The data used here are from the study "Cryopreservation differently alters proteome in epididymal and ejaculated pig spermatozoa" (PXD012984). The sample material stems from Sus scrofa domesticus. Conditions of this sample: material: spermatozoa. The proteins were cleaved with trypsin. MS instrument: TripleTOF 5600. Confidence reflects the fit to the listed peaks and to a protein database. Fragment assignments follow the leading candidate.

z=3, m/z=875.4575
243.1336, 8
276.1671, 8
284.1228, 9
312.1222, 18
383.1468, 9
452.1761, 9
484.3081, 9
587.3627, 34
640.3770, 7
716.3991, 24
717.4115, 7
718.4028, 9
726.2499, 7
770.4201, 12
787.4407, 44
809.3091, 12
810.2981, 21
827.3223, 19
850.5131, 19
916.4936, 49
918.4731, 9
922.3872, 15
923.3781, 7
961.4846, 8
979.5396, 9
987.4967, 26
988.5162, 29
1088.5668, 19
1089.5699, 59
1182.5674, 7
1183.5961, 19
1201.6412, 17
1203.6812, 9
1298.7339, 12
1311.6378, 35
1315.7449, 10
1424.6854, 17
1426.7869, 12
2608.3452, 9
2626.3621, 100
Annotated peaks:
y8: 916.4936
y7: 787.4407
y5: 587.3627
y6: 716.3991
b8-NH3: 810.2981
b8: 827.3223
y10: 1088.5668
b3: 312.1222
y11: 1201.6412
b9-H2O: 922.3872
y7-NH3: 770.4201
b8-H2O: 809.3091
a3: 284.1228
b9-NH3: 923.3781
Match: [Gln->pyro-Glu]-QAEADNNTLKLELITAEAEGNRLK, good, 90%
Mods: cyclisation to pyroglutamate on the N-terminus
Elemental formula: C111H186N32O41
Calculated monoisotopic mass: 2623.3453 Da
Precursor error: +2.0 ppm
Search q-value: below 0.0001
Protein's organism: Sus scrofa
Precursor neutral mass: 2623.351 Da